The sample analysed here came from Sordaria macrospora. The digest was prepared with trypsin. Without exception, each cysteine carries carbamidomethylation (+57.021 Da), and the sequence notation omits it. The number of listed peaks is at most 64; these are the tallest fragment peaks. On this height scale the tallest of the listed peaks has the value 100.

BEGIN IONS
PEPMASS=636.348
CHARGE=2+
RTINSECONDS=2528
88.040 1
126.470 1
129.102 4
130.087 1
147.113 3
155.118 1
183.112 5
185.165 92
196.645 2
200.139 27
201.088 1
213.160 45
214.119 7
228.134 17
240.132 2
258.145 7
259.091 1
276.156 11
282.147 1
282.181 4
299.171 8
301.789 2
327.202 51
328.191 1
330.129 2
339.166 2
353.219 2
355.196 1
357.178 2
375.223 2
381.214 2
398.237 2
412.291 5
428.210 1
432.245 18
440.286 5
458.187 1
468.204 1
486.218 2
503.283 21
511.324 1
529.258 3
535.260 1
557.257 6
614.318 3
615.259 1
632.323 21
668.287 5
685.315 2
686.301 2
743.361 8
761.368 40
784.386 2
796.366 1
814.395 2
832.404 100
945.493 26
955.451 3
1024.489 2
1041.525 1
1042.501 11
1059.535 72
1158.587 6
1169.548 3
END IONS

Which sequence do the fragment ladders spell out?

The precursor is at m/z 636.348, its charge is 2+, and its neutral mass is 1270.681 Da.

y ions read from the C-terminal end; the starting point is water plus a proton (19.018):
y1 147.113: +128.095 = K
y2 276.156: +129.043 = E
y3 375.223: +99.067 = V
y4 432.245: +57.022 = G
y5 503.283: +71.038 = A
y6 632.323: +129.040 = E
y7 761.368: +129.045 = E
y8 832.404: +71.036 = A
y9 945.493: +113.089 = L/I
y10 1059.535: +114.042 = N
Remainder from the last y ion to MH+: 212.15 = a mass that would fit L/I + V

Series: b; read from: N-terminus; start: a proton (1.007):
b2 213.160: +212.153 = a mass that would fit L/I + V
b3 327.202: +114.042 = N
b4 440.286: +113.084 = L/I
b5 511.324: +71.038 = A

These singly charged ions give only part of the sequence: [212.153 Da]NLAEEAGVEK. Read L as L or I.

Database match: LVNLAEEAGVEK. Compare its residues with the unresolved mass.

- LV: calculated 212.152, observed 212.153
The whole peptide comes to 1270.677 Da, against 1270.681 measured.

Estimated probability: 99%
Annotated peaks:
832.404 → y8
185.165 → a2
1059.535 → y10
327.202 → b3
213.160 → b2
761.368 → y7
200.139 → NL-CO internal
945.493 → y9
503.283 → y5
632.323 → y6
432.245 → y4
228.134 → NL internal
1042.501 → y10-NH3
276.156 → y2
743.361 → y7-H2O
299.171 → NLA internal
258.145 → y2-H2O
214.119 → VN internal
440.286 → b4
412.291 → a4
129.102 → y1-H2O
614.318 → y6-H2O
147.113 → y1
398.237 → VNLA internal
330.129 → AEE internal
375.223 → y3
814.395 → y8-H2O
357.178 → EAGV internal
201.088 → AE internal
1041.525 → y10-H2O
511.324 → b5
130.087 → y1-NH3
259.091 → EE internal